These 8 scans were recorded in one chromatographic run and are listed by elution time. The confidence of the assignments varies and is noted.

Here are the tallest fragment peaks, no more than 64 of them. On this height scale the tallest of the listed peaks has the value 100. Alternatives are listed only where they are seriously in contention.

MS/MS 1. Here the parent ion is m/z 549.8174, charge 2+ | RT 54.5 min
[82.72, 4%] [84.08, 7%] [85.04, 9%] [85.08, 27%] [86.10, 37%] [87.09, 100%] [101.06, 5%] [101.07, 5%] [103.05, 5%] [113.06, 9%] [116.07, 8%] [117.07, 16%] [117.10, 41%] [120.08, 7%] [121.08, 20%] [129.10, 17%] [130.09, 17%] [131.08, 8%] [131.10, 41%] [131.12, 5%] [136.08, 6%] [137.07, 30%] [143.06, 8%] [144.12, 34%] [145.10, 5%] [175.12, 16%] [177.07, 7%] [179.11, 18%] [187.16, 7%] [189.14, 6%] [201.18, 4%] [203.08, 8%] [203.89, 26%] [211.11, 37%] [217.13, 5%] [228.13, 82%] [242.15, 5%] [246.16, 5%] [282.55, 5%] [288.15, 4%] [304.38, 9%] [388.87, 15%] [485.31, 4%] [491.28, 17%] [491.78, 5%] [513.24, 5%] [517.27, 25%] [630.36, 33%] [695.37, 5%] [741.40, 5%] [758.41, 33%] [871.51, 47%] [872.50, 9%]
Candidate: VQLQIE[Methyl]QAR
Estimated confidence: 0.85
Explained intensity: 37% | Bonds covered: 6 of 8 | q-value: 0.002 | Organism: Anopheles gambiae | Measured neutral mass: 1097.620 Da
Fragment matches: 86.10 immonium L/I | 101.07 immonium Q | 175.12 y1 | 211.11 b2-NH3 | 228.13 b2 | 246.16 y2 | 491.28 y8-H2O²⁺ | 491.78 y8-NH3²⁺ | 517.27 y4 | 630.36 y5 | 758.41 y6 | 871.51 y7

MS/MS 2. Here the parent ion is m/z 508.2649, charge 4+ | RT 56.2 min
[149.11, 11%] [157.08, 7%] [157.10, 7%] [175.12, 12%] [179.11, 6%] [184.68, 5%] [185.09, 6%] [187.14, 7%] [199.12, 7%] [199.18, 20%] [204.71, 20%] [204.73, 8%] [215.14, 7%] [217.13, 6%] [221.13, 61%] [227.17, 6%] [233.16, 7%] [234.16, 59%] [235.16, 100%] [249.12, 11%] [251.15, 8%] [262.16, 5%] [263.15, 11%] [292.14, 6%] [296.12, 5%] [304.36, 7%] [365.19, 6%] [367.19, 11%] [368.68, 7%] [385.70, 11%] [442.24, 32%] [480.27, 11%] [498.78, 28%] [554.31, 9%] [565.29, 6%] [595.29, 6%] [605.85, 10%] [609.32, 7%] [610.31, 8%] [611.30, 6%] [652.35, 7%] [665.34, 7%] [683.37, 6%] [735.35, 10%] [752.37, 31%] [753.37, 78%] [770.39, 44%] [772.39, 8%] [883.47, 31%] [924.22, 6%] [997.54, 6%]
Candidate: TFSPEEQTLILSEHNKR selected as M+1
Estimated confidence: 0.99
Explained intensity: 54% | Bonds covered: 9 of 16 | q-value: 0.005 | Organism: Anopheles gambiae | Measured neutral mass: 2029.030 Da (M+1 peak)
Fragment matches: 157.10 int(SP-CO) | 175.12 y1 | 185.09 int(SP) | 187.14 int(TL-CO) | 199.18 int(LI-CO) | 215.14 int(TL) | 221.13 a2 | 227.17 int(LI) | 249.12 b2 | 385.70 y6²⁺ | 442.24 y7²⁺ | 498.78 y8²⁺ | 554.31 y4 | 565.29 y14³⁺ | 605.85 y10²⁺ | 665.34 y5-H2O | 683.37 y5 | 752.37 y6-H2O | 753.37 y6-NH3 | 770.39 y6 | 883.47 y7

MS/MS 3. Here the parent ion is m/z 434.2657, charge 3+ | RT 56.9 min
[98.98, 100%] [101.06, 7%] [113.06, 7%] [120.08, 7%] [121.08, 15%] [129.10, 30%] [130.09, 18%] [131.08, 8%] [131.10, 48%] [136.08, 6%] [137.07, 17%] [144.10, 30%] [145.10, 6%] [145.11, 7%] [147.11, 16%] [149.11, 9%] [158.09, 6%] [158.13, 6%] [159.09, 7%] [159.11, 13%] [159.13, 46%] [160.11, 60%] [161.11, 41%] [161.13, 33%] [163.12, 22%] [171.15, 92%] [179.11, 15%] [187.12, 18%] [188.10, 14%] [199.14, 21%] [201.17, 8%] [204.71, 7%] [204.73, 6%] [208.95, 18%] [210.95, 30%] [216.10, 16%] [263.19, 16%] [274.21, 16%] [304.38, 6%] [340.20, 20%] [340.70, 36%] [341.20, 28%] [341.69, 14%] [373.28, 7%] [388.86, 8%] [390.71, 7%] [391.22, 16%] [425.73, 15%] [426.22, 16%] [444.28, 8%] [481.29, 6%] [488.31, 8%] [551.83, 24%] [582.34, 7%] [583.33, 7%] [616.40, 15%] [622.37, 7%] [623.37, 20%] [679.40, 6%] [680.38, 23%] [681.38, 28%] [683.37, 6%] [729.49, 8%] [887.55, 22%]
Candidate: not identified
Measured neutral mass: 1299.775 Da

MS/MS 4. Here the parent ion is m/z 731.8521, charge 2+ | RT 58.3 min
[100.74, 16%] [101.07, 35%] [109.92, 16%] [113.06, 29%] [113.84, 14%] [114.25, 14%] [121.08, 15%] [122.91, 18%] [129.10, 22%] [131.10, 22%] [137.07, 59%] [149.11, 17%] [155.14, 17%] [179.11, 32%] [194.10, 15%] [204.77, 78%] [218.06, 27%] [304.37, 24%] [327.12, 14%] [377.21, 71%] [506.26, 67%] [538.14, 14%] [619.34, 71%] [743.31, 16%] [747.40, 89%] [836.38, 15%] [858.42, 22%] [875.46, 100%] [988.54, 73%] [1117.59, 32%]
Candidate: GC[Carbamidomethyl]QELQQLETSR[Methyl]
Estimated confidence: 0.60
Competing matches: GC[Carbamidomethyl]QELQQLE[Methyl]TSR (0.25)
Organism: Anopheles gambiae | Measured neutral mass: 1461.690 Da
Fragment matches for the leading candidate: 101.07 immonium Q | 218.06 b2 | 377.21 y3 | 506.26 y4 | 619.34 y5 | 747.40 y6 | 858.42 y7-NH3 | 875.46 y7 | 988.54 y8 | 1117.59 y9

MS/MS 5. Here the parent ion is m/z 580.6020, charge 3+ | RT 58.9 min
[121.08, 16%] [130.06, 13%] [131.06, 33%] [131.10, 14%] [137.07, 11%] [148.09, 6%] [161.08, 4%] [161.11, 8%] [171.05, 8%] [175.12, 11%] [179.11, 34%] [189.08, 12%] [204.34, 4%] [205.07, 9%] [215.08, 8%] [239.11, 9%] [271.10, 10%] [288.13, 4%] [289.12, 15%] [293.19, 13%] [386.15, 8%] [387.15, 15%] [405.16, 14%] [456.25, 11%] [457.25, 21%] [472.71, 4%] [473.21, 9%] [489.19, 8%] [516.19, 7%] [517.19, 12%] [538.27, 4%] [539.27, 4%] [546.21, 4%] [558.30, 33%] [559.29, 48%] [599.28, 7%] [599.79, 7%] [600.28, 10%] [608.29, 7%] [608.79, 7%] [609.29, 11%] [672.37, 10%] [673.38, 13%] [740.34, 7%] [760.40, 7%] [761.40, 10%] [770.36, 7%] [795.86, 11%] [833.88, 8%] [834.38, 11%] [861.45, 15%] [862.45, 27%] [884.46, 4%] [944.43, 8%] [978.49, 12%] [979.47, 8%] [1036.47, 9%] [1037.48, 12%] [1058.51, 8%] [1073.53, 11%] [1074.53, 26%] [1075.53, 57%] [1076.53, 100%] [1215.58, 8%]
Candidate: AC[Carbamidomethyl]QIC[Carbamidomethyl]EDKLVEDMK selected as M+1
Estimated confidence: 0.20
Competing matches: LDEDTGMITM[Oxidation]RQGTR (0.05)
Measured neutral mass: 1738.784 Da (M+1 peak)
Fragment matches for the leading candidate: 473.21 b4 | 600.28 b10-H2O²⁺ | 609.29 b10²⁺ | 834.38 y13²⁺

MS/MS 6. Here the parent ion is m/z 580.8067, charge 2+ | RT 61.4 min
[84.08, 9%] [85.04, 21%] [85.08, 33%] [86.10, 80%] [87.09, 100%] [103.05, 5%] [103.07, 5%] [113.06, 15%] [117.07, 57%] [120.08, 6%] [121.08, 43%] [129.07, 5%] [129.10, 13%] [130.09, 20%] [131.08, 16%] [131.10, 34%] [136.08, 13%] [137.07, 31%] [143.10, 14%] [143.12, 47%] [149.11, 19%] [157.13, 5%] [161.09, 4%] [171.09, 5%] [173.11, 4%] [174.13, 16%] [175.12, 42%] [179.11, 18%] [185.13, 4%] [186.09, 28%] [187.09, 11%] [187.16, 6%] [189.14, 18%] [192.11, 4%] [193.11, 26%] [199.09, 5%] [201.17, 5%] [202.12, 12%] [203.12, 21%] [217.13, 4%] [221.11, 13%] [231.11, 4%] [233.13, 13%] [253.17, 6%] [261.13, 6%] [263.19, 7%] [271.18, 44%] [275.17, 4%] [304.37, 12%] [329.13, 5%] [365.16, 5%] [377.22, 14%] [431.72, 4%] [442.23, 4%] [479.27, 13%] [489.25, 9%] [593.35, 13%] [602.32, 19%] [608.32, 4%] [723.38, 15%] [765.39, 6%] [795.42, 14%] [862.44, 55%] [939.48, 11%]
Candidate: no confident match
Measured neutral mass: 1159.599 Da

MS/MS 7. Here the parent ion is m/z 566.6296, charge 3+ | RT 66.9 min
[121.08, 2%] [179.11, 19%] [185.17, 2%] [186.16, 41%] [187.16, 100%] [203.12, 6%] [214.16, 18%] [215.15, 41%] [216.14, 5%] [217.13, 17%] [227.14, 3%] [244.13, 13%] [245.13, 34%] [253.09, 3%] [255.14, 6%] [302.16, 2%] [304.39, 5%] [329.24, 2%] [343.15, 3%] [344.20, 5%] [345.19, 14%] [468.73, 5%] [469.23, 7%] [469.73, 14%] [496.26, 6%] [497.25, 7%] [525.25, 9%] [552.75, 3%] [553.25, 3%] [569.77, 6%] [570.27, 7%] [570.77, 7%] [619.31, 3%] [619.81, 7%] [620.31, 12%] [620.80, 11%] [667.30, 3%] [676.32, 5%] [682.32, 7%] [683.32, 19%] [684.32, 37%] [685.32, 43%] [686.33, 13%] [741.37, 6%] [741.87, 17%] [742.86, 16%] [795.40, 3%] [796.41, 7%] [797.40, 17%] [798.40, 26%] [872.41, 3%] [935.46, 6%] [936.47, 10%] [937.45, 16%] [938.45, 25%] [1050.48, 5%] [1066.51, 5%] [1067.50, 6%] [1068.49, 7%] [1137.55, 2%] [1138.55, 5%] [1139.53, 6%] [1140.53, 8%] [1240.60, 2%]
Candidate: no confident match
Measured neutral mass: 1696.867 Da

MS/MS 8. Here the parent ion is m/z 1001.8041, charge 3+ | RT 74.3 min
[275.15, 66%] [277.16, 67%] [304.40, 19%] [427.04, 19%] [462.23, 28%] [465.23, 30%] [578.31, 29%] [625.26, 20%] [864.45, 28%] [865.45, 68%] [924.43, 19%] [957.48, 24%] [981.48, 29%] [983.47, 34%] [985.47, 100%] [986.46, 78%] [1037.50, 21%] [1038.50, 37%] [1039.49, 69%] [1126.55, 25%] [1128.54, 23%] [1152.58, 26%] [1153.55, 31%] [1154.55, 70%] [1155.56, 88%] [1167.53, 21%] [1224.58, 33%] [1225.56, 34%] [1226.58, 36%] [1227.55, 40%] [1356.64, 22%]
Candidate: HSMKGSNPIWIGSGTPEGEWAKDEFDK
Estimated confidence: 0.35
Measured neutral mass: 3002.390 Da
Fragment matches: 924.43 y17-H2O²⁺ | 983.47 b19²⁺ | 1038.50 y8 | 1167.53 y9 | 1224.58 y10

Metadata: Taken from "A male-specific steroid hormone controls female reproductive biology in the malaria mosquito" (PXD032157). The sample analysed here came from Anopheles gambiae str. PEST. The sample: material: female atrium (lower reproductive tract); treatment: mated to unlabelled male; time: 24 hours post-mating; extract: pellet (insoluble fraction). The digestion used trypsin. Acquired on Q Exactive HF with HCD.